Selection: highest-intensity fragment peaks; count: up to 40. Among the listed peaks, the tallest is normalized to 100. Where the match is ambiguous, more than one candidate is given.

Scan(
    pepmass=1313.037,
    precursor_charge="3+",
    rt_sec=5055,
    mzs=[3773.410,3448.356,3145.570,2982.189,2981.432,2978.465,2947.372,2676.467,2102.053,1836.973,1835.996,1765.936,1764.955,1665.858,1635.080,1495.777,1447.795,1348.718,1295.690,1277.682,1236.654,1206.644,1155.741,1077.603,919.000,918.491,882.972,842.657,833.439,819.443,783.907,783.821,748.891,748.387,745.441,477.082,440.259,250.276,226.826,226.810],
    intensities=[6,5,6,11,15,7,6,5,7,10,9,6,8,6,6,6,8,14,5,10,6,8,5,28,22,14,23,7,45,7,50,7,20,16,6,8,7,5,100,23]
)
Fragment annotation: b11^2+ (783.91), b12^2+ (833.44), y10 (1077.60), b13^2+ (882.97), b14^2+ iso1 (919.00), b10^2+ iso1 (748.89), b10^2+ (748.39), y13 (1348.72), b14^2+ (918.49), y12 (1277.68), b14 (1836.00), y11 (1206.64), y14 (1447.80), b13 (1764.96), y4 (440.26), b10 (1495.78), b20-18^2+ (1236.65), b12 (1665.86)
Putative IDs:
1. (+304.21)-VRYEQSVAEEAVVAPVVEETVAAEPIVQEAPAPR (prob. 0.90)
Molecular formula: C168[13C]7H283N43[15N]2O57; Bond coverage: 11 of 33; Neutral mass: 3936.089 Da

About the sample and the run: The digestion used trypsin. Instrument used: Orbitrap Fusion Lumos.